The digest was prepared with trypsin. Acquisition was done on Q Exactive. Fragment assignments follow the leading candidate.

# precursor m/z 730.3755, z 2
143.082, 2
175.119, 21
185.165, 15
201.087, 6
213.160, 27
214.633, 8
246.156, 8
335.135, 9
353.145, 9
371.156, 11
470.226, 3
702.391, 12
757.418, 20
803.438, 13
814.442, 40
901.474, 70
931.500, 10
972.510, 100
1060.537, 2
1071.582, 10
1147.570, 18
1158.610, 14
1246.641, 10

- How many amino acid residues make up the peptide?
  15 amino acid residues.

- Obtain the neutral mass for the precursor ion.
  First m/z − 1.00728, then × 2: 1458.736 Da.

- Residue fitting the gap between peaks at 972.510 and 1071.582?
  Peak-to-peak difference 99.072; matches valine (V), residue mass 99.068.

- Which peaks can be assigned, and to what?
  y1: 175.119
b2: 201.087
y2: 246.156
b4-H2O: 371.156
b5-H2O: 470.226
y7: 757.418
y8: 814.442
y9: 901.474
y10: 972.510
y11: 1071.582
y12: 1158.610

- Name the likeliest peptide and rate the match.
  EATSVASGPALTEAR
Probability correct: 0.99
Probable second peptide in the scan: IVVSEQTGSVQGVR, charge 2, m/z 729.90; its peaks: b2 213.160, y7 702.391, y8 803.438, y9 931.500, y10 1060.537, y11 1147.570, y12 1246.641